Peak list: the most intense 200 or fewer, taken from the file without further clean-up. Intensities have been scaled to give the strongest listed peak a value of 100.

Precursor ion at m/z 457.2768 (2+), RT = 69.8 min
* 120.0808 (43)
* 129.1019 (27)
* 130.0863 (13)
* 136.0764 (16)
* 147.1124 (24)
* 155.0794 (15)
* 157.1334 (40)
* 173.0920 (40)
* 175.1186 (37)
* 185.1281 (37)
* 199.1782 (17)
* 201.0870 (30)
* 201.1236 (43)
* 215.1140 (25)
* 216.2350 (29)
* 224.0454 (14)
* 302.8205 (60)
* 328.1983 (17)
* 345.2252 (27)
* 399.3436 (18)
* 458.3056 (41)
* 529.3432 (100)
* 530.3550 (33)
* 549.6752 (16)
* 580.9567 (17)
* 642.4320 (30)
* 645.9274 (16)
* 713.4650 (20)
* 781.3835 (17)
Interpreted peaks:
175.1186: y1 +R
345.2252: y3 +LG
529.3432: y5 +AL
642.4320: y6 +L
713.4650: y7 +A
201.0870: b2 +EA
215.1140: y2-NH3
328.1983: y3-NH3
173.0920: a2
Top candidate: EAALALLGR
Reliability: secure
PTMs: none
Formula: C40H72N12O12
Intensity explained: 38%
Bonds covered: 5 of 8
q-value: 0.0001
Protein's organism: Proteus mirabilis
Neutral mass: 912.539 Da

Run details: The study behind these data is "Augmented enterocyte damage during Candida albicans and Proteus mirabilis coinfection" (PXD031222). Species in the dataset: Candida albicans and Proteus mirabilis HI4320. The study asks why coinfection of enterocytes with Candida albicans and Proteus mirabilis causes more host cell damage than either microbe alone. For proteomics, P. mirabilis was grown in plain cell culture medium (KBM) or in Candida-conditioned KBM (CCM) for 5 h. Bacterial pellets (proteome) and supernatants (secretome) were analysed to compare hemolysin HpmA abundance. Sample details: strain: HI4320; medium: KBM cell culture medium; treatment: none (unconditioned medium); time: 5 h. Digest: trypsin. Spectra from Q Exactive HF.